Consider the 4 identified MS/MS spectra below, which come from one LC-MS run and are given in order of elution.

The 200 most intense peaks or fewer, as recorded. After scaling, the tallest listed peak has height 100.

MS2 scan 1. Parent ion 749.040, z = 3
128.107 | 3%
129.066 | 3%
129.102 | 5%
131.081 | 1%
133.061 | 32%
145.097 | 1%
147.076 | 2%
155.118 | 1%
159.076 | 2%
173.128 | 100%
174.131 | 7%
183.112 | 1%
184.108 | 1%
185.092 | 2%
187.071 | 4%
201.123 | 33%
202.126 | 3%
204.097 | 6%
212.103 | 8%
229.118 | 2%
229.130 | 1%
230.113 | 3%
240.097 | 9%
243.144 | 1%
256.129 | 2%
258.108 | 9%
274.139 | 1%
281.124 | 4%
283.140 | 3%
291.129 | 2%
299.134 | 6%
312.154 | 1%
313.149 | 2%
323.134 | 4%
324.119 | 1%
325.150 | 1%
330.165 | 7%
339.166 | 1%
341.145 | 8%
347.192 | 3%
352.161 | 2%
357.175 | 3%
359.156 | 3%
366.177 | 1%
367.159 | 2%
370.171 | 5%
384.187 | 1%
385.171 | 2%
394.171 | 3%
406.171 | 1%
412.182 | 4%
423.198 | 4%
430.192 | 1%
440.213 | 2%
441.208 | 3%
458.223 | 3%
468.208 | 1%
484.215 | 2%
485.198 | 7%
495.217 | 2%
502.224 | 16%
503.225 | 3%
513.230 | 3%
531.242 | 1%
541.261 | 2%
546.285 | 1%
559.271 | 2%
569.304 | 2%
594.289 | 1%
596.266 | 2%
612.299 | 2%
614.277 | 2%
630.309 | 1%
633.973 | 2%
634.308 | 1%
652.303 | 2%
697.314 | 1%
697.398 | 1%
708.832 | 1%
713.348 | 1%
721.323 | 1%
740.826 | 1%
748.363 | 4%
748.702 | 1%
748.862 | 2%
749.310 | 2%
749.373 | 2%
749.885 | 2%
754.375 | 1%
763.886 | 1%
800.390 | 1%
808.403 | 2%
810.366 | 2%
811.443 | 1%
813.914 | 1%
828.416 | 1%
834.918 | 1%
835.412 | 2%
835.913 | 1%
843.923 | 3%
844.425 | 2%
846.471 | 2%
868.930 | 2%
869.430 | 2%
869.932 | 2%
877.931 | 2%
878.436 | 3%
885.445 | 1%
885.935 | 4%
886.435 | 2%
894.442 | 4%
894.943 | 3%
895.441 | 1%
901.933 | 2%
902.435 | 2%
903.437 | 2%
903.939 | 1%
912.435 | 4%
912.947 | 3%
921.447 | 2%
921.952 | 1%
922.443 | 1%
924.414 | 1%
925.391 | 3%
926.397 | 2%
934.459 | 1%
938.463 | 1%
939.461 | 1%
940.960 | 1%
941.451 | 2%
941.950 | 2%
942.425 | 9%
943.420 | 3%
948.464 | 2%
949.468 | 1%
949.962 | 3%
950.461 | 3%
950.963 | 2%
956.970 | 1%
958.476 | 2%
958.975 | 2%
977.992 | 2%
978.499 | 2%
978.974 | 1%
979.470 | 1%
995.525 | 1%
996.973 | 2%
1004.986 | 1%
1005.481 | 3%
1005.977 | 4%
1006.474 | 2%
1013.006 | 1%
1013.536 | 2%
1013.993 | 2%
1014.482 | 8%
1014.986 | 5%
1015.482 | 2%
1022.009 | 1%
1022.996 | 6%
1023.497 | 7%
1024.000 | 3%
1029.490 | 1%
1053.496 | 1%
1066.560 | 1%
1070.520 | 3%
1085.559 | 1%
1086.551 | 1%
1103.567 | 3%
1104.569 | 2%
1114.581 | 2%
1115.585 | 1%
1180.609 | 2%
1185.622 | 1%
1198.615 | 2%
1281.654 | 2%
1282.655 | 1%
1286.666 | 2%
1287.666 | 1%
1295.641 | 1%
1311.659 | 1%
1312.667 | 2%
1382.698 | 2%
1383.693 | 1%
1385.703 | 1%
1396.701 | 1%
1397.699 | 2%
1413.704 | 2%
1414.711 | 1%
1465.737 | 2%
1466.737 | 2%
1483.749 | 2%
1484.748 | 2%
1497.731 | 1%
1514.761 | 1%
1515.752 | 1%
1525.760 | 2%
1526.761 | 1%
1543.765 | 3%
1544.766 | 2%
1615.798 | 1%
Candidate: TVEQTATTTNKKPGQGTPNSAN
Posterior probability: 0.99
Protein: U2 small nuclear ribonucleoprotein B'' (SNRPB2, P08579)
Protein's organism: Homo sapiens
Peaks accounted for:
int(GT-CO)	131.081
y1	133.061
int(GT)	159.076
a2	173.128
a2 isotope	174.131
b2-H2O	183.112
int(PN-CO)	184.108
y2-NH3	187.071
b2	201.123
b2 isotope	202.126
y2	204.097
int(PN)	212.103
int(VE)	229.118
int(QT)	230.113
int(EQ-H2O)	240.097
int(NK)	243.144
int(GTP)	256.129
int(EQ)	258.108
int(TAT)	274.139
int(PNS-H2O)	281.124
int(PGQ)	283.140
y3	291.129
int(PNS)	299.134
b3-H2O	312.154
int(TPN)	313.149
b3	330.165
int(VEQ-H2O)	339.166
int(EQT-H2O)	341.145
int(VEQ)	357.175
int(EQT)	359.156
int(GTPN)	370.171
int(QGTP)	384.187
int(EQTA)	430.192
b4-H2O	440.213
int(PGQGT)	441.208
b4	458.223
y5-H2O	484.215
y5-NH3	485.198
y5	502.224
y5 isotope	503.225
b5-H2O	541.261
b5	559.271
b6-H2O	612.299
b6	630.309
b7-H2O	713.348
y16++	808.403
y17-H2O++	834.918
y17-NH3++	835.412
y17-NH3++ isotope	835.913
y17++	843.923
y17++ isotope	844.425
y18-H2O++	885.445
y18-NH3++	885.935
y18-NH3++ isotope	886.435
y18++	894.442
y18++ isotope	894.943
y18++ 2nd isotope	895.441
y10-H2O	924.414
y10-NH3	925.391
y10-NH3 isotope	926.397
y10	942.425
y10 isotope	943.420
y19-NH3++	949.962
y19-NH3++ isotope	950.461
y19-NH3++ 2nd isotope	950.963
y19++	958.476
y19++ isotope	958.975
b19++	977.992
b19++ isotope	978.499
y20-H2O++	1013.993
y20-NH3++	1014.482
y20-NH3++ isotope	1014.986
y20-NH3++ 2nd isotope	1015.482
y20++	1022.996
y20++ isotope	1023.497
y20++ 2nd isotope	1024.000
b10-H2O	1029.490
y11-NH3	1053.496
y11	1070.520
y12-H2O	1180.609
y12	1198.615
b12-NH3	1286.666
b12-NH3 isotope	1287.666
y13-NH3	1295.641
y13	1312.667
y14	1413.704
y14 isotope	1414.711
y15-NH3	1497.731
y15	1514.761
y15 isotope	1515.752
y16	1615.798

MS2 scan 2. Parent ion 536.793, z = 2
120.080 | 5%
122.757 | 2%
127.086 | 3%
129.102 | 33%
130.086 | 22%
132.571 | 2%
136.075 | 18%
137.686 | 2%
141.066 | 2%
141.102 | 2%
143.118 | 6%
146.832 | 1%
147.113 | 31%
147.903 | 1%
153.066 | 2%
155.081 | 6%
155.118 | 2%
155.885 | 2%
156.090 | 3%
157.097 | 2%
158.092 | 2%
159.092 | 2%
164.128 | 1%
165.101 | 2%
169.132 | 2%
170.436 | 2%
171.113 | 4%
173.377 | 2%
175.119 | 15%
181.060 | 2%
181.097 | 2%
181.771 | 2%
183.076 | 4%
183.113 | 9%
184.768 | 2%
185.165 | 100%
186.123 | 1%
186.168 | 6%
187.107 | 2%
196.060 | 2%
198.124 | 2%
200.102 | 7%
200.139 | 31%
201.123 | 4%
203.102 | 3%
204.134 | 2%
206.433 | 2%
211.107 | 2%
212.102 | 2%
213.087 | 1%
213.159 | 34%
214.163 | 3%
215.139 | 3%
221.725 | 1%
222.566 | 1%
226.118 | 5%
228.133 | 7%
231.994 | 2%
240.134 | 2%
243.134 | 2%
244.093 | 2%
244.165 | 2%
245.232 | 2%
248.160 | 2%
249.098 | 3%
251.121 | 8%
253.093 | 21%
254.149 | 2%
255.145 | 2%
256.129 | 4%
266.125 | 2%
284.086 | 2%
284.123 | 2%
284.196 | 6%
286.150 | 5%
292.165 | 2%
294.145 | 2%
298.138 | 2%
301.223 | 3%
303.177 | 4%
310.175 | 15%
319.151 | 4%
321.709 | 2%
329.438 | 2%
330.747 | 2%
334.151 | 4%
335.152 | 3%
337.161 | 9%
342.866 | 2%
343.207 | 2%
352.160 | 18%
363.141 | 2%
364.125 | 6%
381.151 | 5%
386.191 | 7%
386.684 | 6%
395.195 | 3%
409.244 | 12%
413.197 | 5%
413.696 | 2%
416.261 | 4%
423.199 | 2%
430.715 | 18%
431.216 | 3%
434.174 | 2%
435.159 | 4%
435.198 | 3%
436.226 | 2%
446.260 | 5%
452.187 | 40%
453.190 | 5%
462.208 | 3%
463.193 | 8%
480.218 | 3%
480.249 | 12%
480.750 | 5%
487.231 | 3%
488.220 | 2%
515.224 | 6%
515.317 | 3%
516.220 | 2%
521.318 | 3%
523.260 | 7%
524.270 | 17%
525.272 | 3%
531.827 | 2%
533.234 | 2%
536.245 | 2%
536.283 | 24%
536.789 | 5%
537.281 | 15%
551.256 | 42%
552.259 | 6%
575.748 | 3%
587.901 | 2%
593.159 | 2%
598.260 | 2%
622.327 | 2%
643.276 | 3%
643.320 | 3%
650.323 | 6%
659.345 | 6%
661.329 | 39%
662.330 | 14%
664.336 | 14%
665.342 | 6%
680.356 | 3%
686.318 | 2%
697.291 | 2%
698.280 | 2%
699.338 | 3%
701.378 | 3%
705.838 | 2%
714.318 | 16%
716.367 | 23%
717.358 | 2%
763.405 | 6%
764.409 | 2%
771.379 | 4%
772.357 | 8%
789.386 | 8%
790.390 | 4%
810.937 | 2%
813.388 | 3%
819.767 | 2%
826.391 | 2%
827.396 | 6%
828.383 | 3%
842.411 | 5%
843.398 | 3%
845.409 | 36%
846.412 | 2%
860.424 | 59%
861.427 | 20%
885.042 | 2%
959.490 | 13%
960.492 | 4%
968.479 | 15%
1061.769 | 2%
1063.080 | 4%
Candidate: LVAQHDVYK
Posterior probability: 0.99
Protein: Electron transfer flavoprotein subunit alpha, mitochondrial (ETFA, P13804)
Protein's organism: Homo sapiens
Peaks accounted for:
y1-H2O	129.102
y1-NH3	130.086
immonium Y	136.075
int(VA-CO)	143.118
y1	147.113
int(VA)	171.113
a2	185.165
a2 isotope	186.168
int(AQ)	200.102
b2	213.159
b2 isotope	214.163
int(HD)	253.093
int(QH)	266.125
b3	284.196
y2-H2O	292.165
y2	310.175
int(AQH)	337.161
int(HDV)	352.160
int(QHD)	381.151
y6-H2O++	386.191
y6-NH3++	386.684
y6++	395.195
y3	409.244
y7++	430.715
y7++ isotope	431.216
int(VAQH)	436.226
int(AQHD)	452.187
int(AQHD) isotope	453.190
int(QHDV)	480.218
y8++	480.249
y8++ isotope	480.750
int(HDVY)	515.224
y4	524.270
y4 isotope	525.272
precursor++	536.789
y5-H2O	643.320
y5	661.329
y5 isotope	662.330
b6	664.336
b6 isotope	665.342
b7	763.405
b7 isotope	764.409
y6-H2O	771.379
y6-NH3	772.357
y6	789.386
y6 isotope	790.390
y7-H2O	842.411
y7-NH3	843.398
y7	860.424
y7 isotope	861.427
y8	959.490
y8 isotope	960.492

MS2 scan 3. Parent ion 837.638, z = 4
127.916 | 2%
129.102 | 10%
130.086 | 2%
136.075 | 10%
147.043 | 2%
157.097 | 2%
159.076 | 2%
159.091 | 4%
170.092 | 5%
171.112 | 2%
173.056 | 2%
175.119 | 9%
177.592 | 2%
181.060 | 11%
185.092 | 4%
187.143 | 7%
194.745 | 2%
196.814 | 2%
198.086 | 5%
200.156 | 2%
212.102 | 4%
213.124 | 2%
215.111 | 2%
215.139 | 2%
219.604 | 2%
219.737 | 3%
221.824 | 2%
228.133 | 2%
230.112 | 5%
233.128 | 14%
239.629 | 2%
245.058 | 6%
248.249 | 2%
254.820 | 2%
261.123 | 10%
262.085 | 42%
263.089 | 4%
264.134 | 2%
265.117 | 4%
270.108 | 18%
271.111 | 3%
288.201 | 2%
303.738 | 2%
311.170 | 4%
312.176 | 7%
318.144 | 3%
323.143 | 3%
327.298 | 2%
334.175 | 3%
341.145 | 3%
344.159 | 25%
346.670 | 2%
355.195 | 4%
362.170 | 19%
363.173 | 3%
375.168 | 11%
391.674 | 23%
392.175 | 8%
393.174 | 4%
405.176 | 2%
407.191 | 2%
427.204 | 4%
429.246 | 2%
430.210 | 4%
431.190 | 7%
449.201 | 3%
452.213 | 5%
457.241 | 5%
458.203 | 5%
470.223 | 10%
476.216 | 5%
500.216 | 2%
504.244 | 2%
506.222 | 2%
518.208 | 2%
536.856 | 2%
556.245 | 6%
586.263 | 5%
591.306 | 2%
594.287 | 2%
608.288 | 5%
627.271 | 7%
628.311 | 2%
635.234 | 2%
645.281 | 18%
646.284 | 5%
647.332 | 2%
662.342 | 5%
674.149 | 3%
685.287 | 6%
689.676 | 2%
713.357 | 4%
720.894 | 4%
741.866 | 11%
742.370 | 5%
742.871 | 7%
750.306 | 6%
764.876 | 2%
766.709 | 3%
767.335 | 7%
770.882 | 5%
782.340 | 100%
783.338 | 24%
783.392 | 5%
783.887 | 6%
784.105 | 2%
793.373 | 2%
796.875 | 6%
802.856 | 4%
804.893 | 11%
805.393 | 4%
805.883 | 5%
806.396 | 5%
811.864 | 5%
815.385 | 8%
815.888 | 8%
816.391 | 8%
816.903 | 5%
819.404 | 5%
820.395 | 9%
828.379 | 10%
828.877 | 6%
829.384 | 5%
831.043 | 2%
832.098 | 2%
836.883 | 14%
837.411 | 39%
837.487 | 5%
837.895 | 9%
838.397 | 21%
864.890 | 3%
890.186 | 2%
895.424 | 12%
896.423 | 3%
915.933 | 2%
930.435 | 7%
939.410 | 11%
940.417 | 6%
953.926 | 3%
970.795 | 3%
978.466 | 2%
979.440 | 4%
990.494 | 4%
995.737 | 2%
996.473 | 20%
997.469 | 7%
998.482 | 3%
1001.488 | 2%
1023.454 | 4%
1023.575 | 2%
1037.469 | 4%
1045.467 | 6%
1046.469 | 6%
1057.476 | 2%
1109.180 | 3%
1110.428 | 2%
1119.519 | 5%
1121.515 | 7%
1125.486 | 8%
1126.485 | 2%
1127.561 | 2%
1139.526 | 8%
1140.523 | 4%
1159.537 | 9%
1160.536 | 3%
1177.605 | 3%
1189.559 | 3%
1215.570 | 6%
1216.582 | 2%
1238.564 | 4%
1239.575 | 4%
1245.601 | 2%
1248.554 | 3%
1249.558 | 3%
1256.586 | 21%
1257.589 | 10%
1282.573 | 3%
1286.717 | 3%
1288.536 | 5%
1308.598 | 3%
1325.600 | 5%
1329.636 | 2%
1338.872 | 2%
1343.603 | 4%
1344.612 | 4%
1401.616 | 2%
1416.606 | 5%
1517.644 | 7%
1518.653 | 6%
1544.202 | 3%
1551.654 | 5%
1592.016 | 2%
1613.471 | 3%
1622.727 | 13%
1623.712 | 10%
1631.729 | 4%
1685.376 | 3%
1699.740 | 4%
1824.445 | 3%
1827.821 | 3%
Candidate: NM[Oxidation]ITQYWPDRETAPGDISPYTIPEEDRH
Posterior probability: 0.99
Protein: Importin-7 (IPO7, O95373)
Protein's organism: Homo sapiens
Peaks accounted for:
immonium Y	136.075
int(SP-CO)	157.097
immonium W	159.091
int(GD)	173.056
int(SP)	185.092
int(IT-CO)	187.143
b2-CH4SO	198.086
int(TQ-H2O)	212.102
int(IT)	215.139
int(TQ)	230.112
int(PY-CO)	233.128
b2-NH3	245.058
int(PY)	261.123
b2	262.085
b2 isotope	263.089
int(YT)	265.117
int(PGD)	270.108
int(PGD) isotope	271.111
b3-CH4SO	311.170
y2	312.176
int(APGD)	341.145
int(M[Oxidation]IT)	362.170
int(M[Oxidation]IT) isotope	363.173
b3	375.168
y6++	391.674
y6++ isotope	392.175
int(TQY)	393.174
y3	427.204
int(SPYT)	449.201
b4-H2O	458.203
int(PGDIS)	470.223
b4	476.216
y4	556.245
b5-H2O	586.263
int(PEEDR)	627.271
y5	685.287
b6-NH3	750.306
b6	767.335
y6	782.340
y6 isotope	783.338
b13-H2O++	802.856
b13++	811.864
y7	895.424
y7 isotope	896.423
y8-H2O	978.466
y8-NH3	979.440
y8	996.473
y8 isotope	997.469
b18-H2O++	1037.469
y9	1159.537
y9 isotope	1160.536
y10	1256.586
b10-CH4SO	1257.589
y22-NH3++	1282.573
y11-H2O	1325.600
b13	1622.727
b16-CH4SO	1827.821

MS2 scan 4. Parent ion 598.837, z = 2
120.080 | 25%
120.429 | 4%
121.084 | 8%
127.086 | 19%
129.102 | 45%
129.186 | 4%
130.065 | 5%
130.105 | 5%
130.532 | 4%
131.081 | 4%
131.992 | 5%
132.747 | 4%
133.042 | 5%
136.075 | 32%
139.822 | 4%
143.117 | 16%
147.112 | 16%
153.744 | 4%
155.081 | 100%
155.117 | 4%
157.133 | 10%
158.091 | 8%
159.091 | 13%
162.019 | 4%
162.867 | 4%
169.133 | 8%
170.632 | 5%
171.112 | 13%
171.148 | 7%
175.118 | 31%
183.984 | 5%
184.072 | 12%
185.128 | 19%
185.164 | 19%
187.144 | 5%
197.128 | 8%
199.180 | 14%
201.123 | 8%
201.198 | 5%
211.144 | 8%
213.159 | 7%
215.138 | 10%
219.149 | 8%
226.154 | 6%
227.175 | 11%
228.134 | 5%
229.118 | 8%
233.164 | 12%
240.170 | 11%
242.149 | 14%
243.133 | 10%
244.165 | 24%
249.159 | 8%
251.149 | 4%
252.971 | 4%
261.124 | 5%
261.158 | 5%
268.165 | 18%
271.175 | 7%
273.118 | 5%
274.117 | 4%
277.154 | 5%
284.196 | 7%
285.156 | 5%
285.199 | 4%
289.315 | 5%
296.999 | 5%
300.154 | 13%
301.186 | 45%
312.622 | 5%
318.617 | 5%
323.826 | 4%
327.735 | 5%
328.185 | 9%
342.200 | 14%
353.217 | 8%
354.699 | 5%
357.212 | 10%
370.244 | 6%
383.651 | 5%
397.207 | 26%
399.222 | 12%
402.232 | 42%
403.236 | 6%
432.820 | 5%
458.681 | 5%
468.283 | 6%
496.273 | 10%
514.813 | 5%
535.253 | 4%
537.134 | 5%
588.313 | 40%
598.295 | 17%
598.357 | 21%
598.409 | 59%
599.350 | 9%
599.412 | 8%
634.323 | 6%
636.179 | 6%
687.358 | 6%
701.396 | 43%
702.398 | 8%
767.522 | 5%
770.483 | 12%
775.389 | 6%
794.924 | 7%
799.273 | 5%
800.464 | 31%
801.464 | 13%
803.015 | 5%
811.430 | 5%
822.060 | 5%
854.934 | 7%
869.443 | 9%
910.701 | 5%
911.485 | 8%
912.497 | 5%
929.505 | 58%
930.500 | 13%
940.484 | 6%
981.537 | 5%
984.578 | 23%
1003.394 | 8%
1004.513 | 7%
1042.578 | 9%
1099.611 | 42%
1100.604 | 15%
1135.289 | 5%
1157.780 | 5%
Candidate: PGIEVLWTGPK
Posterior probability: 0.99
Protein: Protein O-GlcNAcase (OGA, O60502)
Protein's organism: Homo sapiens
Peaks accounted for:
a2	127.086
y1-H2O	129.102
y1-H2O isotope	130.105
int(GI-CO)	143.117
y1	147.112
b2	155.081
immonium W	159.091
int(GI)	171.112
int(VL-CO)	185.164
int(EV-CO)	201.123
int(VL)	213.159
int(IE-CO)	215.138
y2-H2O	226.154
int(EV)	229.118
a3	240.170
int(IE)	243.133
y2	244.165
b3	268.165
int(GIE)	300.154
y3	301.186
int(IEV)	342.200
b4	397.207
int(GIEV)	399.222
y4	402.232
y4 isotope	403.236
a5	468.283
b5	496.273
y5	588.313
y6	701.396
y6 isotope	702.398
y7	800.464
y7 isotope	801.464
y8	929.505
y10	1099.611

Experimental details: The sample material stems from Homo sapiens. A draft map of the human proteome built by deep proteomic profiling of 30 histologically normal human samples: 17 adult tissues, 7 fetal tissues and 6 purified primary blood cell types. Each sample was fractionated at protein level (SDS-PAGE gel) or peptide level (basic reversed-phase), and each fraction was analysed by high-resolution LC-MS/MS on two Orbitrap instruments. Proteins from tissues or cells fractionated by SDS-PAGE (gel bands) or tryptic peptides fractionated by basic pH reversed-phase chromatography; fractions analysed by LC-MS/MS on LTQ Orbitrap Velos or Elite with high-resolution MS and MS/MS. Sample conditions: clinical group: histologically normal; time: fetal; material: testis; extract: basic reversed-phase peptide fractionation; method: basic reversed-phase fractionation, LTQ Orbitrap Elite; fraction: 04. Fragmentation was done with HCD.